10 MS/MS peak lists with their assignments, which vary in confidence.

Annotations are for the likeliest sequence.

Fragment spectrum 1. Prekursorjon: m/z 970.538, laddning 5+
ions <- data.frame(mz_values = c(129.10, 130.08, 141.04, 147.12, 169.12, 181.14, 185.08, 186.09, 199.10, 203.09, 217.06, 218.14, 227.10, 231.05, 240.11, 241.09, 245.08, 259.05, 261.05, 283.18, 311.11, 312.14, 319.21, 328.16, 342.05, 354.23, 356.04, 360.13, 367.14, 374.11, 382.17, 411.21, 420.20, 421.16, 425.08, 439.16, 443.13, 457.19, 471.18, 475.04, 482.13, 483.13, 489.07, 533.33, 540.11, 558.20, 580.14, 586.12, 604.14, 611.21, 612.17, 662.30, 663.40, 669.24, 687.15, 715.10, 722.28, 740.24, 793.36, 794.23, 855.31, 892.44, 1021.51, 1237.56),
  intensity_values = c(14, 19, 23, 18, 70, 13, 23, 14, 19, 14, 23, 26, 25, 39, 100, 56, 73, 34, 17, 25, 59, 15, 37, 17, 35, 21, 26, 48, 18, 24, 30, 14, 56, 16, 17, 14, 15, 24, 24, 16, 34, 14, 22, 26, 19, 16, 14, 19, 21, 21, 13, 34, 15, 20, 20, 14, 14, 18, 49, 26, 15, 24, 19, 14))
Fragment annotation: no assignments
Interpretation: no confident match
Measured neutral mass: 4847.654 Da

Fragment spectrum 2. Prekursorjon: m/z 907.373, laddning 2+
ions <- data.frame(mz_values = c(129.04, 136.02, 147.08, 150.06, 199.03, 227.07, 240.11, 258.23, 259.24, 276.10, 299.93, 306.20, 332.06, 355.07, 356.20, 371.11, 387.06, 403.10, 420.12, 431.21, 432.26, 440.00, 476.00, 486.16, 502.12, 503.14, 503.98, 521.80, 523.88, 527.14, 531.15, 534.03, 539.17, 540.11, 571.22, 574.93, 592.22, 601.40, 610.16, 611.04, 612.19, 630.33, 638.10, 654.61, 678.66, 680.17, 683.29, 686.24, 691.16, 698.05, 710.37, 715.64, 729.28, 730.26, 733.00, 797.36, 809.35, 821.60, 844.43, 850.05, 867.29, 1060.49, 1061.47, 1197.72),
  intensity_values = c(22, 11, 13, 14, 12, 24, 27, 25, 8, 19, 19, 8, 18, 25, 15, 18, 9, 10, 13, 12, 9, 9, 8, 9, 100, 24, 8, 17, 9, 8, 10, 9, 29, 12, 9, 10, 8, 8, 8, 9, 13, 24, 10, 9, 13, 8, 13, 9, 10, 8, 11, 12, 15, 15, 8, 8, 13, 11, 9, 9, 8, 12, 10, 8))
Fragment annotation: {"y1 +K": 147.08, "y2 +E": 276.10, "y4 +PE": 502.12, "y5 +K": 630.33, "y6 +V": 729.28, "y7 +D": 844.43, "y9 +SE": 1060.49, "y1-18": 129.04, "y3-18": 387.06, "b2-18": 240.11, "b3-18": 355.07, "b5-17": 638.10, "b2 or y2-18": 258.23, "y4 13C": 503.14}
Interpretation: EQDS(+79.97)DVSEDVKPEEK
Posterior probability: 0.75
Could also be: EQDSDVS(+79.97)EDVKPEEK (0.25)
The fragments leave the site open.
Protein: SWI/SNF complex subunit SMARCC1 (Smarcc1, P97496)
Organism: Mus musculus
Measured neutral mass: 1812.731 Da

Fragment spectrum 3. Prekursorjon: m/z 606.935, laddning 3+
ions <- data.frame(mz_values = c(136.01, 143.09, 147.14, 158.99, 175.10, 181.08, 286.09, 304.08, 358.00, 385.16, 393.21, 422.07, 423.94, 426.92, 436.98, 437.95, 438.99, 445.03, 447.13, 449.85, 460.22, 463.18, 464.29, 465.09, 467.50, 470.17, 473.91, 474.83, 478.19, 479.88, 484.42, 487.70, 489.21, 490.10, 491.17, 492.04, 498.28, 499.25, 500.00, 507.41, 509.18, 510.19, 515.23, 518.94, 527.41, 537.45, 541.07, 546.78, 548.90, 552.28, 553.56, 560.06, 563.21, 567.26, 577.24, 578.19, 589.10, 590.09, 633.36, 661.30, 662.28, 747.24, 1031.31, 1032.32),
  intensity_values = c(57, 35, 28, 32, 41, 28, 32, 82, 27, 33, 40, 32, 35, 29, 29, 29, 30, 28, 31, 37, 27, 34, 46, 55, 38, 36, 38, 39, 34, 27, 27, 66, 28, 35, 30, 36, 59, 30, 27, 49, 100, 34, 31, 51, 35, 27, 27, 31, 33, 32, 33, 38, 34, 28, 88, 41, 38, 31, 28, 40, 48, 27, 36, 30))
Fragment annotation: {"y1 +R": 175.10, "y2 +E": 304.08, "y4 +AD": 490.10, "y5 +S": 577.24, "y7 +GL": 747.24, "y8^2 +E": 438.99, "b2 +RE": 286.09, "b3 +V": 385.16, "b4 +L": 498.28, "b8-98^2": 487.70, "a5": 633.36, "b5 or y11^2": 661.30, "imm Y": 136.01, "y5 13C": 578.19}
Interpretation: REVLYDS(+79.97)EGLSADER
Posterior probability: 0.95
Bond coverage: 9 of 14
Protein: Splicing factor, arginine/serine-rich 19 (Scaf1, Q5U4C3)
Organism: Mus musculus
Measured neutral mass: 1817.783 Da

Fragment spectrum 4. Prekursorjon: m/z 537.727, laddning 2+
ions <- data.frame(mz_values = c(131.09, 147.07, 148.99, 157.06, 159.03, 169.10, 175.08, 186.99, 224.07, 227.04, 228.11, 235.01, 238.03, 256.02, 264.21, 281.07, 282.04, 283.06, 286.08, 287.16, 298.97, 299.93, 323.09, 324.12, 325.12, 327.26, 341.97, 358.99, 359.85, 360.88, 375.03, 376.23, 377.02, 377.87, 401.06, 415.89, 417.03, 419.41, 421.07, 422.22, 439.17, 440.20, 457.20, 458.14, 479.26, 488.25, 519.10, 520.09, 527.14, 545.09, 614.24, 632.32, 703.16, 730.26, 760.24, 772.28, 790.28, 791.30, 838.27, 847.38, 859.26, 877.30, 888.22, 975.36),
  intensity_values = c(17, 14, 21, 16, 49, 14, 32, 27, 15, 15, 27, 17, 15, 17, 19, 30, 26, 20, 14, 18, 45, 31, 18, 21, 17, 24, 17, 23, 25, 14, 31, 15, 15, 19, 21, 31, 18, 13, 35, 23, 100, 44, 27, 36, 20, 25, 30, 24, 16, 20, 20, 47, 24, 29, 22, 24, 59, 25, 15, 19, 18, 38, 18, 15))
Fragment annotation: {"y1 +R": 175.08, "y3 +AE": 375.03, "y6 +SST(+79.97)": 730.26, "y7^2 +A": 401.06, "y8 +S": 888.22, "y9 +S": 975.36, "y9^2": 488.25, "b2 +VS": 186.99, "b6": 519.10, "y1-18": 157.06, "y2-18": 286.08, "y4-98": 458.14, "y5-98": 545.09, "y6-98": 632.32, "y7-98": 703.16, "y8-98": 790.28, "y9-98": 877.30, "y9-98^2": 439.17, "b2-18": 169.10, "b3-18": 256.02, "a2": 159.03, "y8-98 13C": 791.30}
Interpretation: VSSASST(+79.97)AER
Posterior probability: 0.60
Could also be: VSSASS(+79.97)TAER (0.20); VSSAS(+79.97)STAER (0.15)
The fragments leave the site open.
Protein: Afadin (Afdn, Q9QZQ1)
Organism: Mus musculus
Measured neutral mass: 1073.439 Da

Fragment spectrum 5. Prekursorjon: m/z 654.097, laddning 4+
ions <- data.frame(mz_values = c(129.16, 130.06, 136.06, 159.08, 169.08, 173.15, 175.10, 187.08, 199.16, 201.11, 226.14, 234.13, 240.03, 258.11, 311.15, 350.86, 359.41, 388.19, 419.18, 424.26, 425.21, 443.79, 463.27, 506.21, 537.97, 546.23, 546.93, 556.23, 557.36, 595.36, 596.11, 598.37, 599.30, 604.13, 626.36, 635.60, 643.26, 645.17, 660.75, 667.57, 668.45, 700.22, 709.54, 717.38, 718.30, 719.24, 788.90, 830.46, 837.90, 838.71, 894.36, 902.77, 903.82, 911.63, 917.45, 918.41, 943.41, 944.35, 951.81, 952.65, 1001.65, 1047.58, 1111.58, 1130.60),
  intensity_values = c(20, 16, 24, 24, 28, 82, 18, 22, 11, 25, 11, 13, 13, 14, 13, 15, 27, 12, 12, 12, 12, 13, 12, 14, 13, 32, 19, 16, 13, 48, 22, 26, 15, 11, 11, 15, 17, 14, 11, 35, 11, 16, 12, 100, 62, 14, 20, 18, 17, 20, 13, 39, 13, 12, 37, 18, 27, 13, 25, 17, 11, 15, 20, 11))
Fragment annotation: {"y1 +R": 175.10, "y4 +AAA": 388.19, "y6 +PI": 598.37, "y13^2": 709.54, "y16^2 +GSL": 837.90, "y17^2 +L": 894.36, "y19^2 +GG": 951.81, "b2 +SL": 201.11, "b3 +G": 258.11, "y14-98^2": 717.38, "y19-98^2": 902.77, "a2": 173.15, "y11^2 or b6-18": 595.36}
Interpretation: SLGEEPVGGLGSLLDPAKKS(+79.97)PIAAAR
Posterior probability: 0.99
Bond coverage: 9 of 25
Protein: SH3 and multiple ankyrin repeat domains protein 3 (Shank3, Q4ACU6)
Organism: Mus musculus
Measured neutral mass: 2612.359 Da

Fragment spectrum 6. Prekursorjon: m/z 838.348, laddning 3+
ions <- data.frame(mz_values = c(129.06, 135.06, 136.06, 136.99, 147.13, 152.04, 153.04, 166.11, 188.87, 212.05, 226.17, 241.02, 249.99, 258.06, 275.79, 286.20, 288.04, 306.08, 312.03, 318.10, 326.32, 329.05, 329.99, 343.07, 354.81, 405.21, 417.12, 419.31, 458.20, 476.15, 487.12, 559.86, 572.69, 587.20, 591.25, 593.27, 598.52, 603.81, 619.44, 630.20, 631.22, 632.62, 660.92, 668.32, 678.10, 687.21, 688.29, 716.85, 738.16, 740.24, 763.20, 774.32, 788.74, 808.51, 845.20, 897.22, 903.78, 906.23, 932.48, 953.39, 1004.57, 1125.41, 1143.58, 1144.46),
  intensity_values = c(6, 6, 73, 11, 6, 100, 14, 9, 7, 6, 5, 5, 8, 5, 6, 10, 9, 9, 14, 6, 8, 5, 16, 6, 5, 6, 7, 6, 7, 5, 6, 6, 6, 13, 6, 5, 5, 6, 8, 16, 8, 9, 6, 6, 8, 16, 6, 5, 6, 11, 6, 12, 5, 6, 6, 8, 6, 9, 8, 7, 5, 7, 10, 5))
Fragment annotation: no assignments
Interpretation: no confident match
Measured neutral mass: 2512.022 Da

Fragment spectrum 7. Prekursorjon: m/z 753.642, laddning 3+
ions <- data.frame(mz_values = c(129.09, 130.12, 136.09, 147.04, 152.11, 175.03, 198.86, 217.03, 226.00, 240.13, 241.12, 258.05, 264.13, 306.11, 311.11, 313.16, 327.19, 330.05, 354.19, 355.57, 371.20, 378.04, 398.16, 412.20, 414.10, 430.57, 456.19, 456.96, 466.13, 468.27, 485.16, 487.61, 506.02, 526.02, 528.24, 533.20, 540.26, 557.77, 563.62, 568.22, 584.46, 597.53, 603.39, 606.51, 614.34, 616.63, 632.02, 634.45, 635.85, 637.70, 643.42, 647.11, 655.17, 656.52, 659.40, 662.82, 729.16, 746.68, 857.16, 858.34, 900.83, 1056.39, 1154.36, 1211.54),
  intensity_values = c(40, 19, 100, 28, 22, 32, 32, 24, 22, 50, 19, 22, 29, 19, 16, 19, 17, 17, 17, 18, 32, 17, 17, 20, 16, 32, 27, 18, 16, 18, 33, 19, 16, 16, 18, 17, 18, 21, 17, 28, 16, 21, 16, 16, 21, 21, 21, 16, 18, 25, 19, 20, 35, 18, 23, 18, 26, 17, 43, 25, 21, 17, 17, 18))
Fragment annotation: {"y1 +R": 175.03, "y3 +PV": 371.20, "y4 +N": 485.16, "y5 +E": 614.34, "y7 +NE": 857.16, "y11^2": 655.17, "b2 +EQ": 258.05, "y3-17": 354.19, "y11-98": 1211.54, "b2-18": 240.13, "b4-18": 414.10, "a5": 533.20, "y7 13C": 858.34}
Interpretation: EQSSEASETGVS(+79.97)ENEENPVR isolated at M+1
Posterior probability: 0.90
Bond coverage: 7 of 19
Protein: Sister chromatid cohesion protein PDS5 homolog A (Pds5a, Q6A026)
Organism: Mus musculus
Measured neutral mass: 2257.904 Da (M+1 peak)

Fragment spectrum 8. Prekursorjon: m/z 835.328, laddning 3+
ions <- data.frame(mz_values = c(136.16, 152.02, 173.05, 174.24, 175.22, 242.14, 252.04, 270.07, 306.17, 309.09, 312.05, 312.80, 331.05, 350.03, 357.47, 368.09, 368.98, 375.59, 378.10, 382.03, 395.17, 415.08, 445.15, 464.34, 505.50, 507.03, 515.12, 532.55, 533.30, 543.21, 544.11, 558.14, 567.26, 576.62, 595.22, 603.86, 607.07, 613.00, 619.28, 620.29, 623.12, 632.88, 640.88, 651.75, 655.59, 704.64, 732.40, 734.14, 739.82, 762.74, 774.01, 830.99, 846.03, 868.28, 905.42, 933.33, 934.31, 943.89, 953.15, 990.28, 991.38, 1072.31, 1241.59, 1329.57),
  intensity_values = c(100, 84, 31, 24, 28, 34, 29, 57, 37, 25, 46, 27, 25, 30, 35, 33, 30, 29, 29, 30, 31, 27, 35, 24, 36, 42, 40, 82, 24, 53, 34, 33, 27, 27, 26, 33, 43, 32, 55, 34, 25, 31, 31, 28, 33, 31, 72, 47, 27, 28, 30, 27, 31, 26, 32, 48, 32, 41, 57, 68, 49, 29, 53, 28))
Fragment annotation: no assignments
Interpretation: no confident match
Measured neutral mass: 2502.962 Da

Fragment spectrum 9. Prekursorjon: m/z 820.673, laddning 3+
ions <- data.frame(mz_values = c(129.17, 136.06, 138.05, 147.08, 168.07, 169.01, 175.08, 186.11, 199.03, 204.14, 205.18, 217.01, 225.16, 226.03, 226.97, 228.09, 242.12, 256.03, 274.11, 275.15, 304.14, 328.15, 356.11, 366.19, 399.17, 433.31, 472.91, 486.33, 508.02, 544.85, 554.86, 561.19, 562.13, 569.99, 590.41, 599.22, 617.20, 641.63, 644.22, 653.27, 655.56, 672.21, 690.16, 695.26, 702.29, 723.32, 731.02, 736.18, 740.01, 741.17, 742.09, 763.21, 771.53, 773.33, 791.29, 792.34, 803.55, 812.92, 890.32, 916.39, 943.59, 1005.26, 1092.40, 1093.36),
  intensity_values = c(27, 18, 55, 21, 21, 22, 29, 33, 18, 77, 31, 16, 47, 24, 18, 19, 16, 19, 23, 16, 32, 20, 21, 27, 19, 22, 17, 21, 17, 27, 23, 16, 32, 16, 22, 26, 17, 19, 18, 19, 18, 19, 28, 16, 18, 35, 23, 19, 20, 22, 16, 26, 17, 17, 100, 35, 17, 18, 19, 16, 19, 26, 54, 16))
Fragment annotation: {"y1 +R": 175.08, "y2 +E": 304.14, "y3^2 +E": 217.01, "y4 +E": 562.13, "y5 +Q": 690.16, "y6 +T": 791.29, "y7 +V": 890.32, "y9 +SD": 1092.40, "b2 +LN": 228.09, "b3 +Q": 356.11, "y5-18": 672.21, "a3": 328.15, "y8 or b19-18^2": 1005.26, "y6 13C": 792.34, "y9 13C": 1093.36}
Interpretation: LNQSGAS(+79.97)VGTDEESDVTQEEER
Posterior probability: 0.40
Could also be: LNQS(+79.97)GASVGTDEESDVTQEEER (0.35); LNQSGASVGT(+79.97)DEESDVTQEEER (0.20)
The fragments leave the site open.
Protein: E3 SUMO-protein ligase RanBP2 (Ranbp2, Q9ERU9)
Organism: Mus musculus
Measured neutral mass: 2458.997 Da

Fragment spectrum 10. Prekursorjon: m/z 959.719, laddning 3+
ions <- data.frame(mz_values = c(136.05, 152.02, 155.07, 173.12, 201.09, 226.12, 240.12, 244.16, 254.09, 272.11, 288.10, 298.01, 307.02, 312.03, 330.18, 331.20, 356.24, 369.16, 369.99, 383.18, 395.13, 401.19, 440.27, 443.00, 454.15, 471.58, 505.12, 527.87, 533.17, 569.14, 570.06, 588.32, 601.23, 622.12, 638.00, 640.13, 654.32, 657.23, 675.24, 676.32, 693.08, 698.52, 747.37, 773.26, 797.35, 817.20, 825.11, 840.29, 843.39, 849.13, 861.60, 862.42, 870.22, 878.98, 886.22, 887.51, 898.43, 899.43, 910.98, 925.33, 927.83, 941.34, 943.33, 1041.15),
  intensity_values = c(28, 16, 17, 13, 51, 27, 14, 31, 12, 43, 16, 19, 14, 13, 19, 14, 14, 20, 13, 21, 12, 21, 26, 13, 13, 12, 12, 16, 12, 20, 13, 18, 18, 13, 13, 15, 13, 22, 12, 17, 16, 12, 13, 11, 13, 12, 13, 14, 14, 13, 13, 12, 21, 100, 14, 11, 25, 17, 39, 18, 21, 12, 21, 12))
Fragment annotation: no assignments
Interpretation: no confident match
Measured neutral mass: 2876.135 Da

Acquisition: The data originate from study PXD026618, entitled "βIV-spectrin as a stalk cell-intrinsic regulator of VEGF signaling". The sample was sourced from Mus musculus. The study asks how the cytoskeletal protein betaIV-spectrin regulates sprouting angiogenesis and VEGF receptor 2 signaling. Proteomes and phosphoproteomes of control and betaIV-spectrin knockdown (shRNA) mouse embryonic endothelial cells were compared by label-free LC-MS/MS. MS used: Orbitrap Fusion Lumos. Fragment tolerance: 0.5 m/z.